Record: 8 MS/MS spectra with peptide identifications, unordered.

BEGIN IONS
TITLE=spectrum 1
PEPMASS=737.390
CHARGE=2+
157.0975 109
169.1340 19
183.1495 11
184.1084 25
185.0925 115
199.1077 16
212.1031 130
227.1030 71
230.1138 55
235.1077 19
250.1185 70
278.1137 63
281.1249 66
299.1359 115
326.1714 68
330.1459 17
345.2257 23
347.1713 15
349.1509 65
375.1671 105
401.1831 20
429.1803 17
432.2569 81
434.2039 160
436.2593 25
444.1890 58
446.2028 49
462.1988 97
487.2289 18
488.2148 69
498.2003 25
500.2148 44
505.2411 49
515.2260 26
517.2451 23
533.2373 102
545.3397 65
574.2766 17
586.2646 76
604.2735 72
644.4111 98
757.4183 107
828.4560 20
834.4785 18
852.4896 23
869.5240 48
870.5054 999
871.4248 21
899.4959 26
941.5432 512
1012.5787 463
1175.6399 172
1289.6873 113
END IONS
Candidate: SPNYAAPEVISGRL
Confidence: 99%
Peak identities: y(8) 870.51 | y(9) 941.54 | y(10) 1012.58 | y(11) 1175.64 | a(4) 434.20 | internal PN 212.10 | b(2) 185.09 | b(3) 299.14 | y(12) 1289.69 | a(2) 157.10 | internal PNY 375.17 | b(5) 533.24 | y(6) 644.41 | b(4) 462.20 | y(4) 432.26 | b(6)-H2O 586.26 | b(6) 604.27 | internal PE 227.10 | internal NY-CO 250.12 | internal PEV 326.17 | b(3)-H2O 281.12 | y(5) 545.34 | internal NYA 349.15 | internal NY 278.11 | b(4)-H2O 444.19 | a(5) 505.24 | internal PNYA 446.20 | b(5)-H2O 515.23 | internal PN-CO 184.11 | y(8)-H2O 852.49 | internal PNYAA 517.25 | y(3) 345.23 | internal YA 235.11 | internal PE-CO 199.11

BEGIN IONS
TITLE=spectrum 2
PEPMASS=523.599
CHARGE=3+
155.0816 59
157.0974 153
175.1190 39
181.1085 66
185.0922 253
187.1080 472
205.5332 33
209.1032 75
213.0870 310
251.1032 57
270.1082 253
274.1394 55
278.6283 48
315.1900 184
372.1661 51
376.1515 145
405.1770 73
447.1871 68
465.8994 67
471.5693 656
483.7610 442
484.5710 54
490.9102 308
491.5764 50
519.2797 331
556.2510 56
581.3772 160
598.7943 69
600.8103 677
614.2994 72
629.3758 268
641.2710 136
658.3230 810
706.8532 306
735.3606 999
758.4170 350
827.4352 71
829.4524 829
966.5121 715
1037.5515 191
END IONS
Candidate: VGPDYAHAEARKSPA
Confidence: 99%
Peak identities: y(14)++ 735.36 | y(8) 829.45 | y(12)++ 658.32 | y(9) 966.51 | y(11)++ 600.81 | y(13)+++ 471.57 | y(2) 187.11 | y(9)++ 483.76 | y(7) 758.42 | y(10)++ 519.28 | internal PD 213.09 | y(13)++ 706.85 | y(6) 629.38 | internal SP 185.09 | internal GPD 270.11 | y(10) 1037.55 | y(6)++ 315.19 | b(2) 157.10 | internal PDY 376.15 | internal AH 209.10 | internal PDYA 447.19 | internal AH-CO 181.11 | internal GP 155.08 | y(3) 274.14 | internal YAH 372.17

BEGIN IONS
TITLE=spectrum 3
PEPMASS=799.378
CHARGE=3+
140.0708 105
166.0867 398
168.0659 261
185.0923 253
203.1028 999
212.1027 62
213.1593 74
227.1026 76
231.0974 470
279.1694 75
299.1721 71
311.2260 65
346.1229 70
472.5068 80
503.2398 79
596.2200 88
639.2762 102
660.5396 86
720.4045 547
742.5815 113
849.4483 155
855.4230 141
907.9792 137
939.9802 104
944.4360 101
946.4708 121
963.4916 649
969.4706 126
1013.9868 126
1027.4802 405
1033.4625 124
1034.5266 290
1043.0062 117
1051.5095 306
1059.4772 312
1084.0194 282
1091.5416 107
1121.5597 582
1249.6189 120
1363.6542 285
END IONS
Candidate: TEDGDM[Oxidation]RLVNGASANEGRVEIF
Confidence: 99%
Peak identities: a(2) 203.10 | y(8) 963.49 | y(10) 1121.56 | y(6) 720.40 | b(2) 231.10 | y(1) 166.09 | b(20)++ 1059.48 | y(9) 1034.53 | y(13) 1363.65 | y(7) 849.45 | y(17)-CH4SO++ 907.98 | b(9)-CH4SO 969.47 | b(9) 1033.46 | y(8)-NH3 946.47 | y(12) 1249.62 | y(17)++ 939.98 | y(2) 279.17 | internal LV 213.16 | b(3) 346.12

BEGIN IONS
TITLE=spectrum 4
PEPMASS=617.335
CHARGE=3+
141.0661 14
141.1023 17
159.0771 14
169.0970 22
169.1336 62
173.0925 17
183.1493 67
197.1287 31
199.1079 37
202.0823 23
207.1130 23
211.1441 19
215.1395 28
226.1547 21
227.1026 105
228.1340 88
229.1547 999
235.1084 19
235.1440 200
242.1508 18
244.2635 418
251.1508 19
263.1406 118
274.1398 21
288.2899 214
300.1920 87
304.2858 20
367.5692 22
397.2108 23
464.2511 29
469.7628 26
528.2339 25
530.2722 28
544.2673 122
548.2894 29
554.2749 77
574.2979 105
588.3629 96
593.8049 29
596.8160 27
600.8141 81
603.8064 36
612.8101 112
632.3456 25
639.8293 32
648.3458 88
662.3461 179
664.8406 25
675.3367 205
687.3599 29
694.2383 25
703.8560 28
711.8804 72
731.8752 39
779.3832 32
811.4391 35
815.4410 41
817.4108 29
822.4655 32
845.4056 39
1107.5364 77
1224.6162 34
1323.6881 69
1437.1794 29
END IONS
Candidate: GRKFVYAGSNSGVVQAPL
Confidence: 90%
Peak identities: y(2) 229.15 | b(13)++ 662.35 | b(12)++ 612.81 | b(5) 588.36 | y(3) 300.19 | b(14)++ 711.88 | b(13) 1323.69 | b(12)-H2O++ 603.81 | b(12) 1224.62 | b(7) 822.47 | y(2)-H2O 211.14

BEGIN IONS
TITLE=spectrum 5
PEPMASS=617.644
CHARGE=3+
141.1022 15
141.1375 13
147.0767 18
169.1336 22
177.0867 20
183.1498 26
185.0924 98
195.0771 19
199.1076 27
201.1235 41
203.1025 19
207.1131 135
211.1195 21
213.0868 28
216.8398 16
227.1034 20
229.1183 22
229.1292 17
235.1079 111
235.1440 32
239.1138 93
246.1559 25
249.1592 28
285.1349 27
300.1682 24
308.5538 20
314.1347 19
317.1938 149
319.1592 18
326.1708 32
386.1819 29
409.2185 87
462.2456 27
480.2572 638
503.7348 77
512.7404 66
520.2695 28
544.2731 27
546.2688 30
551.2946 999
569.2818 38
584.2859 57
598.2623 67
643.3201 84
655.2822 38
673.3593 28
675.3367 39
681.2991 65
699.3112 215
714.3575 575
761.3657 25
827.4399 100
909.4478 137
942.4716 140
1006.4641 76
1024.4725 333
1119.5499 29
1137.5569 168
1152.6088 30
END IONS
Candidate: DPTFHTPLDLYAYARA
Confidence: 99%
Peak identities: y(5) 551.29 | y(4) 480.26 | y(6) 714.36 | b(9) 1024.47 | b(6) 699.31 | b(10) 1137.56 | y(3) 317.19 | y(8) 942.47 | b(8) 909.45 | internal YA-CO 207.11 | internal YA 235.11 | y(7) 827.44 | a(2) 185.09 | internal HT 239.11 | b(9)-H2O++ 503.73 | b(9)-H2O 1006.46 | b(5) 598.26 | b(9)++ 512.74 | b(6)-H2O 681.30 | internal PTFHT 584.29 | internal LD-CO 201.12 | b(10)++ 569.28 | internal PLD 326.17 | y(10) 1152.61 | internal TFH 386.18 | b(10)-H2O 1119.55 | internal PLDLYA 673.36 | b(2) 213.09 | internal FH 285.13 | y(4)-H2O 462.25 | internal PT 199.11 | y(2) 246.16 | y(3)-NH3 300.17 | internal LD 229.12 | internal HT-CO 211.12 | b(2)-H2O 195.08 | b(3) 314.13 | y(2)-NH3 229.13

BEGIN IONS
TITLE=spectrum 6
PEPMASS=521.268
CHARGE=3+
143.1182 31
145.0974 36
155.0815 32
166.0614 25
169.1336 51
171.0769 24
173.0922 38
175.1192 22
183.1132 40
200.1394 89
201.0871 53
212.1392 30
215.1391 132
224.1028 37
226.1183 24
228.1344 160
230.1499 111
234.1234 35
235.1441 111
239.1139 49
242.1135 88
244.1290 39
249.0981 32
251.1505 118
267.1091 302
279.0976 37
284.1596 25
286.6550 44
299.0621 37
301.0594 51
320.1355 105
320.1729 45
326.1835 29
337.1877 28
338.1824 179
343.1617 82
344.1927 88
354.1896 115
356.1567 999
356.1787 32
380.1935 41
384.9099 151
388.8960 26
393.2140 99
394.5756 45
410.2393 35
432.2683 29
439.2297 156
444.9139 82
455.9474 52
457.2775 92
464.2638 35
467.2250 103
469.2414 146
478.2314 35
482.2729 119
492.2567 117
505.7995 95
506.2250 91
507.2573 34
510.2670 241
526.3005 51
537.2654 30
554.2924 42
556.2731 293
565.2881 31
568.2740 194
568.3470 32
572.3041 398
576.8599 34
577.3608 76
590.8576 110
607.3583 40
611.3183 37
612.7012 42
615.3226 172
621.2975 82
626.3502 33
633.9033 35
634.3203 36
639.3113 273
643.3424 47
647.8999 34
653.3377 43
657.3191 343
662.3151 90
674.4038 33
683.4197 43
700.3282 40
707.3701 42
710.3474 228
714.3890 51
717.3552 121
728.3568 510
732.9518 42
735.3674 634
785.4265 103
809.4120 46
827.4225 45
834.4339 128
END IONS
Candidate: TKNLDYVATSIHEA
Confidence: 99%
Peak identities: y(3) 356.16 | b(6) 735.37 | y(7) 728.36 | b(5) 572.30 | y(6) 657.32 | internal HE 267.11 | y(5) 556.27 | y(6)-H2O 639.31 | y(7)-H2O 710.35 | internal SIH 338.18 | internal NL 228.13 | internal TSIH 439.23 | y(4) 469.24 | b(7) 834.43 | b(6)-H2O 717.36 | internal IH 251.15 | b(2) 230.15 | internal SIHE 467.23 | b(4) 457.28 | internal NLDY 506.23 | internal NL-CO 200.14 | b(3) 344.19 | internal NLD 343.16 | y(2)-H2O 201.09 | internal HE-CO 239.11 | y(8)-H2O 809.41 | y(8) 827.42 | internal SIH-H2O 320.17 | b(5)++ 286.66 | b(5)-H2O 554.29 | a(6) 707.37 | internal IHE 380.19 | internal AT 173.09 | internal DY 279.10 | internal AT-CO 145.10 | internal AT-H2O 155.08 | internal HE-H2O 249.10 | b(2)-H2O 212.14 | b(3)-H2O 326.18 | y(4)-H2O++ 226.12

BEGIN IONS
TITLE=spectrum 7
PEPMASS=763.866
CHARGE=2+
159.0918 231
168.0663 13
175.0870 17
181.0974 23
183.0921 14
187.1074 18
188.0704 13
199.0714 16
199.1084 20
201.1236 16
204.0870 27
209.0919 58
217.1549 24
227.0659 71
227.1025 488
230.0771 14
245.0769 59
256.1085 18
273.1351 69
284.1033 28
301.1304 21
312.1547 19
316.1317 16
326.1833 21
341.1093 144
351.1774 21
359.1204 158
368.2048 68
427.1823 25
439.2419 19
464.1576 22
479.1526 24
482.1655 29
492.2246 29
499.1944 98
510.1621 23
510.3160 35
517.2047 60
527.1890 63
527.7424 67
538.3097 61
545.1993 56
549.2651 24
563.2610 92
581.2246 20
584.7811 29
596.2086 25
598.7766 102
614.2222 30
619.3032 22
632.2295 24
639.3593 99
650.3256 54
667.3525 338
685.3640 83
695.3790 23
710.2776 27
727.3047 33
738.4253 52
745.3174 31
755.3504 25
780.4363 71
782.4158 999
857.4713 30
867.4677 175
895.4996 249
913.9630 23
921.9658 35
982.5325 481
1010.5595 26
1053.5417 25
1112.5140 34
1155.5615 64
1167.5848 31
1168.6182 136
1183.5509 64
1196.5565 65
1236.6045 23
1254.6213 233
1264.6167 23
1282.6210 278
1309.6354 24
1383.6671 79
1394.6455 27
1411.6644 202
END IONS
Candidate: EDNWSLPNRAVEP
Confidence: 99%
Peak identities: y(7) 782.42 | y(2)-H2O 227.10 | y(9) 982.53 | y(6)-H2O 667.35 | b(11) 1282.62 | y(8) 895.50 | a(11) 1254.62 | immonium W 159.09 | b(12) 1411.66 | b(3) 359.12 | b(3)-H2O 341.11 | y(10) 1168.62 | y(6) 685.36 | a(12) 1383.67 | b(2)-H2O 227.07 | internal NW-CO 273.14 | internal PNR 368.20 | a(10) 1155.56 | b(10) 1183.55 | b(4)-H2O 527.19 | internal PNRAV 538.31 | a(4) 517.20 | b(2) 245.08 | b(4) 545.20 | b(9) 1112.51 | b(6)-H2O 727.30 | b(6) 745.32 | b(5)-H2O 614.22 | b(12)-NH3 1394.65 | precursor-NH3++ 755.35 | b(5) 632.23 | b(11)-H2O 1264.62 | internal NW 301.13 | internal PNRA 439.24 | internal SL 201.12 | internal DN 230.08

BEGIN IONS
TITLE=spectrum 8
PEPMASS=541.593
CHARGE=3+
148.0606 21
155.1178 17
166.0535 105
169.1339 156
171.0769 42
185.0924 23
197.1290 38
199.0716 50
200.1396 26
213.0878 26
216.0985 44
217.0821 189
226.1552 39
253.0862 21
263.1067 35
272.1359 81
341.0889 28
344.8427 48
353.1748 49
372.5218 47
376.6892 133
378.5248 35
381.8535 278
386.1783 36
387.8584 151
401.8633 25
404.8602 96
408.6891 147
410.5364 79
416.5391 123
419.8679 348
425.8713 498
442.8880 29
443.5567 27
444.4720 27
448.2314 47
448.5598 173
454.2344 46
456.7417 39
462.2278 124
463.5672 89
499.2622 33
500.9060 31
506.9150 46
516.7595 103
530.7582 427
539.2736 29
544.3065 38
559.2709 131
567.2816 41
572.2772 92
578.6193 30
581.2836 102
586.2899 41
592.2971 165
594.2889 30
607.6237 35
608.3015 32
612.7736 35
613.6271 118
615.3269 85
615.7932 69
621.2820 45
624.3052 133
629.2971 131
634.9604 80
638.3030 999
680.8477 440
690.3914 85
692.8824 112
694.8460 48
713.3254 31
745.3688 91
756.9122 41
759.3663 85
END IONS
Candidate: RDNYRFAHTNIES
Confidence: 99%
Peak identities: b(10)++ 638.30 | b(8)++ 530.76 | y(2)-H2O 217.08 | b(10)-H2O++ 629.30 | b(9)++ 581.28 | b(9)-H2O++ 572.28 | b(12)++ 759.37 | b(2) 272.14 | b(5)++ 353.17 | b(11)++ 694.85 | b(3) 386.18

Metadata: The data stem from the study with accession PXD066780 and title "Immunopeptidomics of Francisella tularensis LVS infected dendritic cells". The study identifies MHC class II peptides from Francisella tularensis presented by mouse bone marrow-derived dendritic cells infected with the LVS strain or its dsbA deletion mutant, with lipopolysaccharide-stimulated uninfected cells as controls. It also compares the proteomes of in vitro cultured LVS and LVS dsbA mutant bacteria by label-free quantitation. Digestion protocol: none (no protease). Instrument = Q Exactive.